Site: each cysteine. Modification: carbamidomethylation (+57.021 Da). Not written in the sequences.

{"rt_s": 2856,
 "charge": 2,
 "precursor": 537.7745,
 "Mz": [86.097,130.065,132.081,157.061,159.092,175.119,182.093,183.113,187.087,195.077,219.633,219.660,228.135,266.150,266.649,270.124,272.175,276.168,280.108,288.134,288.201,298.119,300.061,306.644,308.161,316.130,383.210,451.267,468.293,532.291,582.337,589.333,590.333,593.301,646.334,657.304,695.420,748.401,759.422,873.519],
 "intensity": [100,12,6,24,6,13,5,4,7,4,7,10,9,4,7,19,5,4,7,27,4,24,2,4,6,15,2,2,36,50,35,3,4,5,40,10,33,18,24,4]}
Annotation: y1 +R at 175.119 | y2 +I at 288.201 | y4 +PM[+15.9949] at 532.291 | y4^2 at 266.649 | y5 +N at 646.334 | y6 +I at 759.422 | b2 +EW at 316.130 | y4-CH4SO at 468.293 | y5-CH4SO at 582.337 | y6-CH4SO at 695.420 | b2-H2O at 298.119 | a2 at 288.134 | internal-IN at 228.135 | immonium L/I at 86.097 | immonium W at 159.092
What it could be: {"EWINPM[+15.9949]IR": "very high"}
Mods: oxidation on M6; Monoisotopic mass: 1073.5328 Da; Bond coverage: 5 of 7

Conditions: Organism(s): Drosophila melanogaster. Dissected flight muscle (30 flies per sample) processed with iST kit (trypsin); peptides separated on 25 cm C18 nanoLC column, 100 min gradient; Q Exactive HF, data-dependent top-10 acquisition, label-free. Sample conditions: material: flight muscle. The proteins had been digested by trypsin. The instrument was Q Exactive HF, and the fragmentation method was HCD.